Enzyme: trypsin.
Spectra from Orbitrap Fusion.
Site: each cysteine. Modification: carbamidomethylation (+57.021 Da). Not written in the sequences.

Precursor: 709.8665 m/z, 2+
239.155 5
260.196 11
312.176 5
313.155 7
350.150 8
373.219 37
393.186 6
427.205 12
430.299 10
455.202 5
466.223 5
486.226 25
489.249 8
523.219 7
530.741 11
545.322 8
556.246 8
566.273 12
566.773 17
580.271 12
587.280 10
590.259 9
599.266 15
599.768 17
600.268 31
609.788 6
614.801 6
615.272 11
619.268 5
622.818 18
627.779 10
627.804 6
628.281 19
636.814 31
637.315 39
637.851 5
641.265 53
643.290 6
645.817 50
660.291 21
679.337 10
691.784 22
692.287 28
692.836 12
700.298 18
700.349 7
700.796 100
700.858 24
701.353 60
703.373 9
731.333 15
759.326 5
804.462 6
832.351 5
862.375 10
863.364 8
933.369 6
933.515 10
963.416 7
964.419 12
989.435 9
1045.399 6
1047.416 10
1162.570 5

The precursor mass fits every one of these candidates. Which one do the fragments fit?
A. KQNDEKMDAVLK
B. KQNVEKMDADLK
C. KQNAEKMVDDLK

The answer is KQNDEKMDAVLK, option A. b and y ions matched to peaks: 13 for A, 5 for B and 6 for C.

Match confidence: 99%
Peak labels: 260.196 = y2 | 430.299 = y4 | 545.322 = y5 | 804.462 = y7 | 933.515 = y8 | 1162.570 = y10 | 645.817 = y11^2+ | 486.226 = b4 | 615.272 = b5 | 989.435 = b8 | 530.741 = b9^2+ | 580.271 = b10^2+ | 636.814 = b11^2+ | 637.315 = y11-NH3^2+ | 627.804 = b11-H2O^2+ | 587.280 = a5 | 700.858 = precursor-H2O^2+ | 701.353 = precursor-NH3^2+